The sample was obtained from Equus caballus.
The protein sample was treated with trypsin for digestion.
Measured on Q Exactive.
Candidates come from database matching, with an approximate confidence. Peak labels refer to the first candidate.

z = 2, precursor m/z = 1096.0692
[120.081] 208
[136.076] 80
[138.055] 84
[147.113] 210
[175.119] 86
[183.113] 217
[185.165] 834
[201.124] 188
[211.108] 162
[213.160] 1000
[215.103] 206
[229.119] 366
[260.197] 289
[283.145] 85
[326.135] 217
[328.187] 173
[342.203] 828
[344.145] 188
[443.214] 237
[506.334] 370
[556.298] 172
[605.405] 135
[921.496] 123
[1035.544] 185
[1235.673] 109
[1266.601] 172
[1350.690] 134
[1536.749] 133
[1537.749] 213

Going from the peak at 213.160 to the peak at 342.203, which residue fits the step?
Gap: 129.043 | Match: glutamate (E) | Residue mass: 129.043

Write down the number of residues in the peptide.
20 amino acid residues.

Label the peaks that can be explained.
147.113 -> y1; 260.197 -> y2; 506.334 -> y4; 605.405 -> y5; 921.496 -> y8; 1035.544 -> y9; 1235.673 -> y11; 1350.690 -> y12; 1536.749 -> y14; 213.160 -> b2; 342.203 -> b3; 556.298 -> b5; 185.165 -> a2; 183.113 -> SL-H2O internal; 201.124 -> SL internal; 211.108 -> VE-H2O internal; 215.103 -> VD internal; 229.119 -> VE internal; 326.135 -> EVD-H2O internal; 328.187 -> VEV internal; 344.145 -> EVD internal; 443.214 -> VEVD internal; 120.081 -> F immonium; 1537.749 -> y14 isotope

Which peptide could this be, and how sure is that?
1. IVEVDVDADSLNSNDVFVLK [99%]

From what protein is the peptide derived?
Scinderin (SCIN, A0A3Q2KS36), residues 525 to 544.

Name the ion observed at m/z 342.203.
That peak, m/z 342.203, is b3: the first 3 residues (IVE), charge 1+.